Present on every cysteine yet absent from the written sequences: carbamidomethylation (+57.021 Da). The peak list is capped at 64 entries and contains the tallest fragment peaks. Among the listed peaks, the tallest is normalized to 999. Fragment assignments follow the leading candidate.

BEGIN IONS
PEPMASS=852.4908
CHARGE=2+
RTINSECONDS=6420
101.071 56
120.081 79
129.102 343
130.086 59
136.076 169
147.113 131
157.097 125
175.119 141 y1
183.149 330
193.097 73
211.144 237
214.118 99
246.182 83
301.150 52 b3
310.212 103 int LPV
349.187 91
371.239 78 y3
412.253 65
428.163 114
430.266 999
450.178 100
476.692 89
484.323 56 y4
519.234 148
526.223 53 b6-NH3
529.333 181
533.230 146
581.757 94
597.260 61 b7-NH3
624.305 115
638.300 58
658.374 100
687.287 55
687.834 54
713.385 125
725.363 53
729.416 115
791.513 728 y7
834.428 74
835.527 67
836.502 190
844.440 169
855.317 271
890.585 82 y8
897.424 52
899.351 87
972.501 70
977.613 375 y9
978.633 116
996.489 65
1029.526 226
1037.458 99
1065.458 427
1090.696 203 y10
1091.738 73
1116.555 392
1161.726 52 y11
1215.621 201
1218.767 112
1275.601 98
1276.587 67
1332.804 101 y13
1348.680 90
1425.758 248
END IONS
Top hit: VSNANGAISVPPILPVR
Reliability: 99%
Lower-ranked matches: none
Modified residues: none | Calculated mass: 1702.9730 Da | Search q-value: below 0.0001 | Neutral mass: 1702.967 Da | Order not fixed by the main ion series: V1-N3, N5-G6, P11-I13, P15-V16

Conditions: Proteins were proteolysed with trypsin. The measurements used Orbitrap Exploris 480 as the mass spectrometer and HCD for fragmentation.